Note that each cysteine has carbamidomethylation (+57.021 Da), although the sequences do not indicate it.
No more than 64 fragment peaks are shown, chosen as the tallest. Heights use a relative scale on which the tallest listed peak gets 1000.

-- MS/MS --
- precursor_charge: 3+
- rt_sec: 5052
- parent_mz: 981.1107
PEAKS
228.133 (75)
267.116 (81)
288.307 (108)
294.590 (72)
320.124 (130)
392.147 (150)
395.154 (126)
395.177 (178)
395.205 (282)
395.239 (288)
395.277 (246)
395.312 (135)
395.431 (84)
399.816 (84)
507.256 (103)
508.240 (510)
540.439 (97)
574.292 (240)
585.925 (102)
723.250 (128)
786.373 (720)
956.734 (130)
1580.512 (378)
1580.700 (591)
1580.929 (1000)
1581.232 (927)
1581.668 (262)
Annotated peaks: 574.292: y5+; 786.373: y7+ +PD; 320.124: b3+ +DGF
Putative peptide: DGFLSLM[Oxidation]GEDLNM[Oxidation]FEDIPVPDNEVGR, 0.60
Observed mass: 2940.310 Da

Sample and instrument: The material is from Schistosoma mansoni. Sample conditions: material: esophageal fragment of adult worm; time: adult, 45 days after mouse infection. The protease used was trypsin. The experiment used Q Exactive HF as its mass spectrometer.